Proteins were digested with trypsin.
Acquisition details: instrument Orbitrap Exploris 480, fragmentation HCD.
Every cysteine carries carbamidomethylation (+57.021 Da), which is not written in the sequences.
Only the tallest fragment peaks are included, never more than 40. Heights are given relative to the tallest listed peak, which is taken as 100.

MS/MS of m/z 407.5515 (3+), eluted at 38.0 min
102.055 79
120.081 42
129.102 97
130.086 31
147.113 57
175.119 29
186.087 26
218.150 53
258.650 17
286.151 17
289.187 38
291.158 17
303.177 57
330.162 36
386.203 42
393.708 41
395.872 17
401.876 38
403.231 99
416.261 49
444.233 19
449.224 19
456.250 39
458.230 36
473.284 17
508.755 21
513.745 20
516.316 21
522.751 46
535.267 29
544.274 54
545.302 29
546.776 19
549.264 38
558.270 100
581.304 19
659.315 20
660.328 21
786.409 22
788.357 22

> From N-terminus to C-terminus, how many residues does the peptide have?
The peptide has 9 residues.

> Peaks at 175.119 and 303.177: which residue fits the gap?
gap=128.058; residue=glutamine (Q); residue mass=128.059

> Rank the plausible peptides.
KRFEDELQR [0.99]

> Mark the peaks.
immonium E = 102.055, immonium F = 120.081, y(1) = 175.119, y(2)-NH3 = 286.151, y(2) = 303.177, b(5)-NH3²⁺ = 330.162, precursor-NH3³⁺ = 401.876, y(3) = 416.261, y(4) = 545.302, y(8)²⁺ = 546.776, b(5)-NH3 = 659.315, y(5) = 660.328, b(6)-NH3 = 788.357
Looks chimeric with: ARLDKSDEEAINAAK, 4+, precursor 408.46. Ions: y(1) = 147.113, y(2) = 218.150, y(3) = 289.187, y(4) = 403.231, y(5) = 516.316, b(7) = 786.409